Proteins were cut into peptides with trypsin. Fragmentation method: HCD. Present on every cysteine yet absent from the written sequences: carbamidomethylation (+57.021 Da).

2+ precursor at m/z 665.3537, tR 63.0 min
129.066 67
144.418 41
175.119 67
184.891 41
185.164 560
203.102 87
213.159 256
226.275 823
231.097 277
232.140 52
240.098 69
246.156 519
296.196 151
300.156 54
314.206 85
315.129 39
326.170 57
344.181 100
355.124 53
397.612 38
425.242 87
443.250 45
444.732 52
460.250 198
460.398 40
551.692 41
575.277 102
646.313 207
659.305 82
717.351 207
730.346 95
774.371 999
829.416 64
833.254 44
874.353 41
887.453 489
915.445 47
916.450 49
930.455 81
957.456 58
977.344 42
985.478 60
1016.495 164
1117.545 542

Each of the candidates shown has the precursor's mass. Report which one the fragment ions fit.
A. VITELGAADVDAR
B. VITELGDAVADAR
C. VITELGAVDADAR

A, that is, VITELGAADVDAR.

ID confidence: 0.99
What each peak is: 129.066 (int. GA), 175.119 (y1), 185.164 (a2), 203.102 (int. TE-CO), 213.159 (b2), 231.097 (int. TE), 246.156 (y2), 296.196 (b3-H2O), 300.156 (int. ELG), 314.206 (b3), 315.129 (int. GAAD), 326.170 (int. ITE-H2O), 344.181 (int. ITE), 425.242 (b4-H2O), 443.250 (b4), 460.250 (y4), 575.277 (y5), 646.313 (y6), 717.351 (y7), 774.371 (y8), 887.453 (y9), 1016.495 (y10), 1117.545 (y11)